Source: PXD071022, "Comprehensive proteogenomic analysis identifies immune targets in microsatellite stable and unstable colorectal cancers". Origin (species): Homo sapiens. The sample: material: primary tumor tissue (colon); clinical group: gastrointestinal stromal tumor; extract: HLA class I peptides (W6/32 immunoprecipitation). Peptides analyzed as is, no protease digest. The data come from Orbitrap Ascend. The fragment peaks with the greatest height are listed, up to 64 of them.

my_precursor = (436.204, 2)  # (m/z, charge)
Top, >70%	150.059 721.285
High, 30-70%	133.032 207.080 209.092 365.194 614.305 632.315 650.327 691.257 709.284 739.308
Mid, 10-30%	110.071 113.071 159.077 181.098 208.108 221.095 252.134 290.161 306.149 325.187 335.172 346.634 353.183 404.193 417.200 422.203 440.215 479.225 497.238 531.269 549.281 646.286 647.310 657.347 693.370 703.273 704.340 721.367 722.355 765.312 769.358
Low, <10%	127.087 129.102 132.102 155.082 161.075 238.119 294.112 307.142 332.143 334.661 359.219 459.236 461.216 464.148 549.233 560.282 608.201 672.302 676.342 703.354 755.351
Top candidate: QPPPGTSGM (firm, 99%)
Modifications: none | Explained intensity: 29% | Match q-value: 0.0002 | Taxon: Homo sapiens | Neutral mass: 870.393 Da | Order not fixed by the main ion series: Q1-P2, P4-T6
Peak assignments:
150.06: y1
207.08: y2
294.11: y3
549.23: y6
646.29: y7
722.36: b8
208.11: b2-18
209.09: b2-17
306.15: b3-17
459.24: b5-18
560.28: b6-18
647.31: b7-18
704.34: b8-18
252.13: internal PPG
353.18: internal PPGT
440.22: internal PPGTS
497.24: internal PPGTSG
Probably mixed in: HAVGPSTAM [z=2] - y2 221.10, b4 365.19, b6 549.28, b7 650.33, b8 721.37